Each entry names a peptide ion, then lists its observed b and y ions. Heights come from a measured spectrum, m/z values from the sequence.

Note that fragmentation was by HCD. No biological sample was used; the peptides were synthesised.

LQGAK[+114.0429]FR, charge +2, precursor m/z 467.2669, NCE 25
175.119|6.0 <y1>
242.150|31.0 <b2>
299.171|5.0 <b3>
322.187|5.0 <y2>
346.696|4.0 <y5^2+>
370.208|6.0 <b4>
410.725|20.0 <y6^2+>
635.362|6.0 <y4>
692.384|100.0 <y5>
820.442|10.0 <y6>

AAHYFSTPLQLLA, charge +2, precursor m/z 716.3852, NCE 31
203.139|41.0 <y2>
280.140|21.0 <b3>
316.223|8.0 <y3>
389.680|3.0 <b7^2+>
438.206|66.0 <b8^2+>
443.204|26.0 <b4>
444.282|3.0 <y4>
494.748|46.0 <b9^2+>
558.777|85.0 <b10^2+>
590.272|37.0 <b5>
615.319|43.0 <b11^2+>
654.419|5.0 <y6>
677.304|15.0 <b6>
755.466|2.0 <y7>
778.352|86.0 <b7>
988.489|58.0 <b9>
1116.547|100.0 <b10>
1229.631|45.0 <b11>

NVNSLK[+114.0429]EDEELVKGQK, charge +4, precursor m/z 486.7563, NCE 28
147.113|30.0 <y1>
187.124|10.0 <y5^3+>
214.119|33.0 <b2>
328.162|6.0 <b3>
332.193|21.0 <y3>
336.724|7.0 <y6^2+>
401.245|7.0 <y7^2+>
415.194|7.0 <b4>
450.233|5.0 <b7^2+>
460.288|16.0 <y4>
465.766|22.0 <y8^2+>
472.916|30.0 <y11^3+>
510.611|7.0 <y12^3+>
523.280|48.0 <y9^2+>
528.278|7.0 <b5>
538.277|23.0 <b13^3+>
539.621|25.0 <y13^3+>
557.285|6.0 <b14^3+>
559.356|20.0 <y5>
577.635|50.0 <y14^3+>
587.801|100.0 <y10^2+>
610.658|16.0 <y15^3+>
672.440|10.0 <y6>
708.870|45.0 <y11^2+>
765.412|23.0 <y12^2+>
770.416|9.0 <b6>
801.483|10.0 <y7>
808.928|19.0 <y13^2+>
899.458|12.0 <b7>
930.525|5.0 <y8>